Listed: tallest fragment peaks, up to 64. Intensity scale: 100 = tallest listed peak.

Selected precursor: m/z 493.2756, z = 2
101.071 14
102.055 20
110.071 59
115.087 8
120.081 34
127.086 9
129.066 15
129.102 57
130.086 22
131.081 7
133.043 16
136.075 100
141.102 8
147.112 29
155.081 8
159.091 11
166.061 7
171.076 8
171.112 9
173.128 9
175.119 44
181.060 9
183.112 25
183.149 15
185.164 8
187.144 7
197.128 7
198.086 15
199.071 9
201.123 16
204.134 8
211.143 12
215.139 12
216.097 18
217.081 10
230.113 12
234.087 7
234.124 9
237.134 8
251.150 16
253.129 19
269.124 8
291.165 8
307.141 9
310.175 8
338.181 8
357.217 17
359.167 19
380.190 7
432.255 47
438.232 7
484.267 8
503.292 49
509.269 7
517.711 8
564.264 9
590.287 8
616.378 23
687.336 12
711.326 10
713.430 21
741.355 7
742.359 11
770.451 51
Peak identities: 175.119 y1 +R, 432.255 y4 +GTV, 503.292 y5 +A, 616.378 y6 +L, 713.430 y7 +P, 357.217 y7^2, 770.451 y8 +G, 216.097 b2 +TN, 198.086 b2-H2O, 199.071 b2-NH3, 484.267 precursor-H2O^2, 230.113 int. AGT, 269.124 int. NGP
Possible identities: {"TNGPLAGTVR": "firm, 99%"}
Chemical formula: C41H72N14O14
Precursor error: +1.4 ppm
Intensity explained: 29%
Bonds covered: 6 of 9
From protein: Uncharacterized protein LOC116298460 isoform X1 (LOC116298460, A0A6P8I622)
Residues whose order the peaks leave open: T1-N2, G7-V9

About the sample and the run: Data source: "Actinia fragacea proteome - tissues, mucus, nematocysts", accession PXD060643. Sample source (organism): Actinia fragacea. The sample: material: nematocysts; extract: SDT buffer protein extract, trypsin digest. Enzyme: trypsin. The peptides were measured on Q Exactive HF.